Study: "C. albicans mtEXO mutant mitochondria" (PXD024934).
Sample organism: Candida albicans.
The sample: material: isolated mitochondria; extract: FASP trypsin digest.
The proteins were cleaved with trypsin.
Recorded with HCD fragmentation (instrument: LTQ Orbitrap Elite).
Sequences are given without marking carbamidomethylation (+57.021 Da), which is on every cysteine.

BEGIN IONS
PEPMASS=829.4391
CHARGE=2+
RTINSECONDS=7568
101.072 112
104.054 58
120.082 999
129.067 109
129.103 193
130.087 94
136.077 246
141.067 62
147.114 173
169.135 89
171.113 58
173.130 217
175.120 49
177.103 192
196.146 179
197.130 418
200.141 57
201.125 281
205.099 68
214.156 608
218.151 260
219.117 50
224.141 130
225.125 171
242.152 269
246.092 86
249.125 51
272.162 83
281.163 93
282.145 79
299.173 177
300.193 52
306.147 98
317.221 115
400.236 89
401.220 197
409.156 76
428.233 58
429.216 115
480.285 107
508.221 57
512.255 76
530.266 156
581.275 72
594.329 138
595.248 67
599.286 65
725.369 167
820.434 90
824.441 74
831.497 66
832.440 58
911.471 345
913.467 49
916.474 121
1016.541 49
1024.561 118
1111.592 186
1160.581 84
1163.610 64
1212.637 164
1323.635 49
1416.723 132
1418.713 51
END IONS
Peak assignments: 147.114 y1 +K, 218.151 y2 +A, 317.221 y3 +V, 480.285 y4 +Y, 594.329 y5 +N, 725.369 y6 +M, 824.441 y7 +V, 911.471 y8 +S, 1024.561 y9 +I, 1111.592 y10 +S, 1212.637 y11 +T, 1416.723 y13 +GF, 242.152 b2 +QL, 299.173 b3 +G, 129.103 y1-H2O, 130.087 y1-NH3, 200.141 y2-H2O, 201.125 y2-NH3, 300.193 y3-NH3, 224.141 b2-H2O, 225.125 b2-NH3, 281.163 b3-H2O, 282.145 b3-NH3, 428.233 b4-H2O, 429.216 b4-NH3, 530.266 b5-NH3, 1160.581 b11-H2O, 101.072 a1, 214.156 a2, 820.434 precursor-H2O^2, 171.113 internal LG, 177.103 internal GF-CO, 205.099 internal GF, 246.092 internal MN, 249.125 internal FT, 306.147 internal GFT, 409.156 internal MNY, 104.054 imm. M, 120.082 imm. F, 136.077 imm. Y
Potential peptides:
- QLGFTSISVMNYVAK 0.99
Molecular formula: C75H120N18O22S | Error: +5.5 ppm | Share of listed intensity explained: 74% | Cleavages seen: 13 of 14 | Protein: Uncharacterized protein (CAALFM_C200400CA, A0A1D8PG37) | Species: Candida albicans | Order not fixed by the main ion series: Q1-L2